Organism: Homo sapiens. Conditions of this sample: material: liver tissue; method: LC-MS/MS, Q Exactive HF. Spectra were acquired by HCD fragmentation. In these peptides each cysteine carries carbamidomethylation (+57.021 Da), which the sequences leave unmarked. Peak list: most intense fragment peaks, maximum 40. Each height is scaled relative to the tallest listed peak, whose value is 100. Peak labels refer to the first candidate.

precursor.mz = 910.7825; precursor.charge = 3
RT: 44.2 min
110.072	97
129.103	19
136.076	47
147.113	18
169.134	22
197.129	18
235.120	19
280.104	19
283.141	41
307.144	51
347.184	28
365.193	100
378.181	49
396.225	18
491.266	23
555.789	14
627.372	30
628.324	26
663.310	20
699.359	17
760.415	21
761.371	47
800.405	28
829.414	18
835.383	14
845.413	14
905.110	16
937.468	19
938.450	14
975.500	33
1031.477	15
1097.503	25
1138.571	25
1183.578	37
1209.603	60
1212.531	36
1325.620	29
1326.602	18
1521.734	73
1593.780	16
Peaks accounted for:
  110.07 H immonium
  129.10 y1-H2O
  136.08 Y immonium
  147.11 y1
  169.13 internal-PV-CO
  197.13 internal-PV
  235.12 internal-HP
  283.14 internal-PGQ
  307.14 y2
  347.18 b3-H2O
  365.19 b3
  378.18 y3
  396.23 internal-PGQI
  491.27 y4
  628.32 y5
  663.31 y11++
  699.36 y6
  760.42 b7
  761.37 y13++
  800.41 y7
  905.11 prec-NH3+++
  937.47 y8
  975.50 b10
  1097.50 y9
  1138.57 b11
  1183.58 y22++
  1209.60 b12
  1212.53 y10
  1325.62 y11
  1521.73 y13
Possible sequences: {"LNHPGQISAGYAPVLDCHTAHIACK": "99%"}
Mods: only the fixed ones
Elemental formula: C118H184N36O35S2
Theoretical neutral mass: 2729.3166 Da
Intensity explained: 86%
Protein's organism: Homo sapiens
Neutral mass: 2729.326 Da